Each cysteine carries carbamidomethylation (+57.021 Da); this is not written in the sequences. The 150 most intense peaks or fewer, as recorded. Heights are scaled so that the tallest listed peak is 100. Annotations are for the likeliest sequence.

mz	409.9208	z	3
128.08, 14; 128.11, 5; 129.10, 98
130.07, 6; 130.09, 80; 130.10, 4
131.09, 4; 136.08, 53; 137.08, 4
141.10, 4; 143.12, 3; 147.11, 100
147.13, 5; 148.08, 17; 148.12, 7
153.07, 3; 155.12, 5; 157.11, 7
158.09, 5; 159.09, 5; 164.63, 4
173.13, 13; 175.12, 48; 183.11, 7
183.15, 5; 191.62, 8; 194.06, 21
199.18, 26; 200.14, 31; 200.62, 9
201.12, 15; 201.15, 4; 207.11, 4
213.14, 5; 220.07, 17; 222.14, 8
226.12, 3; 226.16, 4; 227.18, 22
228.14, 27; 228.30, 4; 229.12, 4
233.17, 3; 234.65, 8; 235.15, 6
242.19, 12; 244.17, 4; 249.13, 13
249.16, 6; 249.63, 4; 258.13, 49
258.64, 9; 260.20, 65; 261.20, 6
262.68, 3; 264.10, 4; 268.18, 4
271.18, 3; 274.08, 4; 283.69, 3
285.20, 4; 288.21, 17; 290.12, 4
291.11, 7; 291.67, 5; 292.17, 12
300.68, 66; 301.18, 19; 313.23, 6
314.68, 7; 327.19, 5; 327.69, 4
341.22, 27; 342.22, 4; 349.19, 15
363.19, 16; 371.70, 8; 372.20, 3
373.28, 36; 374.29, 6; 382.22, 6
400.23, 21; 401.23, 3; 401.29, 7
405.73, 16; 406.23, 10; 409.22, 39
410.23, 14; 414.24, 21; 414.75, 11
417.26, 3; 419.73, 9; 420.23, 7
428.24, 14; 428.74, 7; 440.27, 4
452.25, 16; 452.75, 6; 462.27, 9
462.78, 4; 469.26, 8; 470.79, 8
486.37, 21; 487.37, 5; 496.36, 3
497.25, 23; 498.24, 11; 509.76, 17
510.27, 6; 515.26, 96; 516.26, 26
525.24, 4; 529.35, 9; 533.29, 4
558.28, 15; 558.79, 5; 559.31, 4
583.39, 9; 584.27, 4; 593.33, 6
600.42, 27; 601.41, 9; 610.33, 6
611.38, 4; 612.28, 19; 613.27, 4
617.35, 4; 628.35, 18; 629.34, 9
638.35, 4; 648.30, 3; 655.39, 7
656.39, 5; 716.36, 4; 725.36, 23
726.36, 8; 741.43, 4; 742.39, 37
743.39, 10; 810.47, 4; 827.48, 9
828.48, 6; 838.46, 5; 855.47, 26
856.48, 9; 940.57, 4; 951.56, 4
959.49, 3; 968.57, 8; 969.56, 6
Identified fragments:
y1 +K	147.11
y2 +L	260.20
y3 +L	373.28
y4 +L	486.37
b2 +RK	285.20
b3 +D	400.23
b3(2+)	200.62
b4 +D	515.26
b4(2+)	258.13
b5 +I	628.35
b5(2+)	314.68
b6 +N	742.39
b6(2+)	371.70
b7 +L	855.47
b7(2+)	428.24
b8 +L	968.57
y1-H2O	129.10
y1-NH3	130.09
y2-H2O	242.19
y5-NH3	583.39
b2-NH3	268.18
b3-H2O	382.22
b3-H2O(2+)	191.62
b4-H2O	497.25
b4-H2O(2+)	249.13
b5-H2O	610.33
b6-NH3	725.36
b6-NH3(2+)	363.19
b7-NH3(2+)	419.73
a7	827.48
int. LL-CO	199.18
int. IN-CO	200.14
int. DI-CO	201.12
int. LL	227.18
int. IN	228.14
int. DI	229.12
int. INL	341.22
y1-NH3 M+1	131.09
y1 M+1	148.12
int. IN-CO M+1	201.15
b4(2+) M+1	258.64
y2 M+1	261.20
b6(2+) M+1	372.20
y3 M+1	374.29
b7-NH3(2+) M+1	420.23
b7(2+) M+1	428.74
y4 M+1	487.37
b4 M+1	516.26
b6-NH3 M+1	726.36
b6 M+1	743.39
a7 M+1	828.48
b7 M+1	856.48
Putative peptide: RKDDINLLLK (99%)
Modified residues: none | Molecular formula: C54H98N16O16 | Precursor mass error: +4.8 ppm | Explained intensity: 55% | Bond coverage: 8 of 9 | Taxon: Bombyx mori | Neutral mass: 1226.741 Da | Stretches of unproven order: R1-K2

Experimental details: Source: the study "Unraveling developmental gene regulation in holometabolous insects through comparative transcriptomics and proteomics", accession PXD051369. Taxon: Bombyx mori. Sample details: material: whole animal; time: egg, freshly laid (white); stage: egg. Proteolysis: trypsin. The instrument in this experiment was Orbitrap Exploris 480; ions were fragmented by HCD.